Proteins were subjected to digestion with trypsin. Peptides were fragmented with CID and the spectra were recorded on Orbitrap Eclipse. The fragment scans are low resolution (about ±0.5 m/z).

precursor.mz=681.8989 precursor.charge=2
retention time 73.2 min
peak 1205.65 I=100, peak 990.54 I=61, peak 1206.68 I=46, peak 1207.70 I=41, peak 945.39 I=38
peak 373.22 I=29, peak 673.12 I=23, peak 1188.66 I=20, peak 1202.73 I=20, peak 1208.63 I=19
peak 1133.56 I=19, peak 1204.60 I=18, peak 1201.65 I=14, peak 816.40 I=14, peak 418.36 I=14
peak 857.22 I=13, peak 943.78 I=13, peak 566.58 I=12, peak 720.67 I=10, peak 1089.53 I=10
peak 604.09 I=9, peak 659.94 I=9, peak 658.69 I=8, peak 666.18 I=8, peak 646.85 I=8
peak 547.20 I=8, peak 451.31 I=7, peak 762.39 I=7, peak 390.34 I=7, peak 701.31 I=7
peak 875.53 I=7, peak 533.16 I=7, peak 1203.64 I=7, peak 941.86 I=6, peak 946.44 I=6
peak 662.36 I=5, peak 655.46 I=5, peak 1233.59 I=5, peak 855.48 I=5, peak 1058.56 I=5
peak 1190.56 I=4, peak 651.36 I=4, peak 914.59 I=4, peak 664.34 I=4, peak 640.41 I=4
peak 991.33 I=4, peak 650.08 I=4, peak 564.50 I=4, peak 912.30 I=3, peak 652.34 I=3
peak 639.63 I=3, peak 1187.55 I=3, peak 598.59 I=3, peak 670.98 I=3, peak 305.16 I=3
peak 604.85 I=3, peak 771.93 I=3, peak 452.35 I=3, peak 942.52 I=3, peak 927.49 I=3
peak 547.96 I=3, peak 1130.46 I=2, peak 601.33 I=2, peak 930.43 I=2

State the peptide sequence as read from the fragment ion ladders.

Neutral precursor mass: 1361.783 Da, from m/z 681.8989 at charge 2+.

y ladder, read from the C-terminal end, beginning with water plus a proton (19.018):
y(n) 373.22: +354.20 = a gap, left open
y(n) 601.33: +228.11 = a gap, perhaps D + L/I, or E + V, or M + P, or N + N
y(n) 816.40: +215.07 = a gap, perhaps N + T, or Q + S
y(n) 945.39: +128.99 = E
Intact peptide (MH+) less the final y ion: 417.40 = L/I with the terminal +304.21

b ions in order from the N-terminus, measured from a proton (1.007):
b1 418.36: +417.35 = L/I with the terminal +304.21
b2 547.20: +128.84 = E
b4 762.39: +215.19 = a gap, perhaps N + T, or Q + S
b5 875.53: +113.14 = L/I
b6 990.54: +115.01 = D
b7 1089.53: +98.99 = V
b8 1188.66: +99.13 = V
From the end of the b ladder to the whole peptide (MH+, less water): 156.12 = R

So far the sequence reads [TMTpro]-LE{215.19}LDVVR, with masses in place of the unread parts. I and L are not distinguished.

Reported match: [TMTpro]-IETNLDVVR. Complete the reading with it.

215.19 Da is TN, whose residues add up to 215.091.
Its calculated mass is 1361.784 Da, and the precursor gives 1361.783.

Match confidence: secure, 99%
Explained peaks: 373.22 [y3 +VVR], 601.33 [y5 +LD], 816.40 [y7 +TN], 945.39 [y8 +E], 418.36 [b1 +[TMTpro]-I], 547.20 [b2 +E], 762.39 [b4 +TN], 875.53 [b5 +L], 990.54 [b6 +D], 1089.53 [b7 +V], 1188.66 [b8 +V], 927.49 [y8-H2O], 390.34 [a1], 673.12 [precursor-H2O 2+], 946.44 [y8 iso1]